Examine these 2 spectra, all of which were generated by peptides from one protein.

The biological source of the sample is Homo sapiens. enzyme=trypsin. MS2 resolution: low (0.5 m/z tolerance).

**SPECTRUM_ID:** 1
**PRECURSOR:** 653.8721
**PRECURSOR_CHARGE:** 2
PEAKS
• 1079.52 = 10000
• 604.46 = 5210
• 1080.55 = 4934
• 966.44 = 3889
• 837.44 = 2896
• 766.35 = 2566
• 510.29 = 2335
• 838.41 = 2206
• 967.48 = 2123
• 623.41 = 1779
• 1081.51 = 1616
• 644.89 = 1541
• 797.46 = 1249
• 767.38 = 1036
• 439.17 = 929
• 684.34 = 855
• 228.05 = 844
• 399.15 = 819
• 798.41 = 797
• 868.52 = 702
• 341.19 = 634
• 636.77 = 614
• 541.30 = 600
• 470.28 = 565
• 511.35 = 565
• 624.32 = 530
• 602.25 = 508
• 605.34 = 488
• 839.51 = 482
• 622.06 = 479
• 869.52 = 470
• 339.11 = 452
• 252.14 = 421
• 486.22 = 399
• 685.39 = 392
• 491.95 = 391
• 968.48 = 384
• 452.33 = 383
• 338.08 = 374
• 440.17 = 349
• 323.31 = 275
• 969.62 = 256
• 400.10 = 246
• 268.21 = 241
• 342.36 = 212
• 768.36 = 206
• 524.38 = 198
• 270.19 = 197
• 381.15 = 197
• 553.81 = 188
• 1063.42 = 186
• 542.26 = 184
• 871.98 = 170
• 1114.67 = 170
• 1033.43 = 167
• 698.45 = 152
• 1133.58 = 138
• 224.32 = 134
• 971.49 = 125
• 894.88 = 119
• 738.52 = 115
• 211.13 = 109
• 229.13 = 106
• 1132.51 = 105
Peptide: VKLEAE(me)IATYR, 0.90
Fragment annotation: 338.08 y2, 439.17 y3, 510.29 y4, 623.41 y5, 766.35 y6, 837.44 y7, 966.44 y8, 1079.52 y9, 604.46 y10^2, 228.05 b2, 341.19 b3, 470.28 b4, 541.30 b5, 684.34 b6, 797.46 b7, 399.15 b7^2, 868.52 b8, 211.13 b2-NH3, 323.31 b3-H2O, 452.33 b4-H2O, 644.89 precursor-H2O^2, 440.17 y3 isotope, 511.35 y4 isotope, 542.26 b5 isotope, 624.32 y5 isotope, 685.39 b6 isotope, 767.38 y6 isotope, 798.41 b7 isotope, 869.52 b8 isotope, 967.48 y8 isotope, 1080.55 y9 isotope

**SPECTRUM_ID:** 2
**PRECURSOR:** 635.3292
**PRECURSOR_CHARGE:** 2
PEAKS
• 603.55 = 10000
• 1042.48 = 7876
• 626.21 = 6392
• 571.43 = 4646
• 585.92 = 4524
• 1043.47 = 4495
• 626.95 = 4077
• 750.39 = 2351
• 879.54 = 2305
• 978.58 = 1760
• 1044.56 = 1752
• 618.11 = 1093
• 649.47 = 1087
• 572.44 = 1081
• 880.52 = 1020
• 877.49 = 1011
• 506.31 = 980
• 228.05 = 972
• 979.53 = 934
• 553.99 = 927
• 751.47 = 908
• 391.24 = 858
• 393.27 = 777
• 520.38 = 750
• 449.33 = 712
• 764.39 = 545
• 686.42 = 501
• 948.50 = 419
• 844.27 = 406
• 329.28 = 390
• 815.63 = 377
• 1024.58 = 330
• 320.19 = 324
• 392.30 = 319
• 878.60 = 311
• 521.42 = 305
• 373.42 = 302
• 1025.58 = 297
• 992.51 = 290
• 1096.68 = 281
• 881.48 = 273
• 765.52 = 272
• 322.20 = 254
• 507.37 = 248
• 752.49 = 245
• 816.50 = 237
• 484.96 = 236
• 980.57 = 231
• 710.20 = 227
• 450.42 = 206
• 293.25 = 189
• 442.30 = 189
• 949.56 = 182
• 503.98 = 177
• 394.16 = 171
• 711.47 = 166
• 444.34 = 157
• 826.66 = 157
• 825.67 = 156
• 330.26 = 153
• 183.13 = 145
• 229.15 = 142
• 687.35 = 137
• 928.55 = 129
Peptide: VKYETE(me)LAM(ox)R, 0.90
Fragment annotation: 322.20 y2, 393.27 y3, 506.31 y4, 649.47 y5, 750.39 y6, 879.54 y7, 1042.48 y8, 585.92 y9^2, 228.05 b2, 391.24 b3, 520.38 b4, 764.39 b6, 877.49 b7, 948.50 b8, 1024.58 y8-H2O, 626.21 precursor-H2O^2, 392.30 b3 isotope, 394.16 y3 isotope, 507.37 y4 isotope, 521.42 b4 isotope, 751.47 y6 isotope, 765.52 b6 isotope, 878.60 b7 isotope, 880.52 y7 isotope, 949.56 b8 isotope, 1043.47 y8 isotope

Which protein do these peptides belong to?
Keratin, type I cytoskeletal 18 (KRT18, P05783).

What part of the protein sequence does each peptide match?
VKYETELAMR (166-175), VKLEAEIATYR (371-381).

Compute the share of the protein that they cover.
A total of 21 of 430 residues (5%).